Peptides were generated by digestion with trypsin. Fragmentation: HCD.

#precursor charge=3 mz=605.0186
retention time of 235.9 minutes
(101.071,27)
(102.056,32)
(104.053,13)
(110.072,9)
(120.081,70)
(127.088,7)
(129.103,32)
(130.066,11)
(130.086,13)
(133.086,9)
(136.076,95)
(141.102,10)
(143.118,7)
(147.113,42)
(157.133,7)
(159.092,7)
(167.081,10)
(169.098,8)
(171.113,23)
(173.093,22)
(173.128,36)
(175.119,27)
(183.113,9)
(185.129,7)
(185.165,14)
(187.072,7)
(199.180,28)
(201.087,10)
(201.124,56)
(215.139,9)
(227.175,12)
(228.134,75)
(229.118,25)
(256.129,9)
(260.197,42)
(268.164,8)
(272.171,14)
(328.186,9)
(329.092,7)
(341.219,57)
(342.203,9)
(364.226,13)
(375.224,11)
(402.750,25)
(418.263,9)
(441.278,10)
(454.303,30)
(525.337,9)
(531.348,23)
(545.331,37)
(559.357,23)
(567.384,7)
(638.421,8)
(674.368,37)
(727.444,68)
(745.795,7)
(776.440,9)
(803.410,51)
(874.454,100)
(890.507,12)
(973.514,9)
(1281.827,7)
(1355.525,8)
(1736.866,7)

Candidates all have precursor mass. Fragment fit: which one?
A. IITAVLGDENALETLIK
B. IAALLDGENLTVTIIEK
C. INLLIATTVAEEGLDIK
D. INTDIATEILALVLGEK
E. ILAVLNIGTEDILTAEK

Selected: C, INLLIATTVAEEGLDIK.

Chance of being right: 99%
Fragment assignments: 102.056 -> imm(E) | 129.103 -> y1-H2O | 130.086 -> y1-NH3 | 147.113 -> y1 | 228.134 -> b2 | 260.197 -> y2 | 341.219 -> b3 | 342.203 -> internal-LDI | 375.224 -> y3 | 454.303 -> b4 | 545.331 -> y5 | 567.384 -> b5 | 638.421 -> b6 | 674.368 -> y6 | 803.410 -> y7 | 874.454 -> y8 | 973.514 -> y9